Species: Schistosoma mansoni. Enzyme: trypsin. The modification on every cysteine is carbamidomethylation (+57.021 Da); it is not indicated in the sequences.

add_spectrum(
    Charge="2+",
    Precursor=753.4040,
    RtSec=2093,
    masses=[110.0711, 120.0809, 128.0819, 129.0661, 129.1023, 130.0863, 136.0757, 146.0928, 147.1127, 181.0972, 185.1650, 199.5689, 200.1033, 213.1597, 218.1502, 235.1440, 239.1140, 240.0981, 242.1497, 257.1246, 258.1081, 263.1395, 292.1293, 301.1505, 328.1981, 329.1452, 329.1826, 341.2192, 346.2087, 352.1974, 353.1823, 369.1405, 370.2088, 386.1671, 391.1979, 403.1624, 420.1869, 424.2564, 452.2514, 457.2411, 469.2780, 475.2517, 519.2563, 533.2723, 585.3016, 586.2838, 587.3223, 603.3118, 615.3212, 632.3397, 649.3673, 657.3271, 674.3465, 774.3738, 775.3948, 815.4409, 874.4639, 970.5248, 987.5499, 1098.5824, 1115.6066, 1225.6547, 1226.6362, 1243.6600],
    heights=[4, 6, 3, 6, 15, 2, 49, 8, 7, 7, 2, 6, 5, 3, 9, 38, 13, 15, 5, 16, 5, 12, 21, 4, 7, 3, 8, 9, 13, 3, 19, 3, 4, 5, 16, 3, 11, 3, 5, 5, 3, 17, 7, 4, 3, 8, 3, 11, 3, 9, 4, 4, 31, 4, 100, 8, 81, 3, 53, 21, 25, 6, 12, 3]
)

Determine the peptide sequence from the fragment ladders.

Converting the precursor at m/z 753.4040 (2+) to neutral mass gives 1504.793 Da.

Here is the y series, read from the C-terminus and starting from water plus a proton (19.018):
y1 147.1127: +128.0949 = K
y2 218.1502: +71.0375 = A
y3 346.2087: +128.0585 = Q
y4 475.2517: +129.0430 = E
y5 603.3118: +128.0601 = Q
y6 674.3465: +71.0347 = A
y7 775.3948: +101.0483 = T
y8 874.4639: +99.0691 = V
y9 987.5499: +113.0860 = L/I
y10 1115.6066: +128.0567 = Q
y11 1243.6600: +128.0534 = Q
Delta (MH+ - last y): 262.14 = a gap, perhaps V + Y

Series: b; read from: N-terminus; start: a proton (1.007):
b2 263.1395: +262.1322 = a gap, perhaps V + Y
b3 391.1979: +128.0584 = Q
b4 519.2563: +128.0584 = Q
b5 632.3397: +113.0834 = L/I

Combined: [262.1322 Da]QQLVTAQEQAK. These steps give only the mass of each gap. L is written for L/I.

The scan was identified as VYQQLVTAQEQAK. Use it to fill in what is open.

262.1322 = VY (calculated 262.132)
The whole peptide comes to 1504.789 Da, against 1504.793 measured.

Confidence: 0.99
Matched peaks: y1-H2O+ = 129.1023, y1-NH3+ = 130.0863, immonium Y = 136.0757, y1+ = 147.1127, LV-CO internal = 185.1650, AQ internal = 200.1033, LV internal = 213.1597, y2+ = 218.1502, a2+ = 235.1440, QE-H2O internal = 240.0981, QL internal = 242.1497, QQ internal = 257.1246, QE internal = 258.1081, b2+ = 263.1395, YQ internal = 292.1293, TAQ internal = 301.1505, y3-H2O+ = 328.1981, AQE internal = 329.1452, y3-NH3+ = 329.1826, QLV internal = 341.2192, y3+ = 346.2087, QQL internal = 370.2088, QEQ internal = 386.1671, b3+ = 391.1979, YQQ internal = 420.1869, y4-H2O+ = 457.2411, QQLV internal = 469.2780, y4+ = 475.2517, b4+ = 519.2563, YQQL internal = 533.2723, y5-H2O+ = 585.3016, y5-NH3+ = 586.2838, y5+ = 603.3118, b5+ = 632.3397, y6-NH3+ = 657.3271, y6+ = 674.3465, y7+ = 775.3948, y8+ = 874.4639, y9-NH3+ = 970.5248, y9+ = 987.5499, y10-NH3+ = 1098.5824, y10+ = 1115.6066, y11-H2O+ = 1225.6547, y11-NH3+ = 1226.6362, y11+ = 1243.6600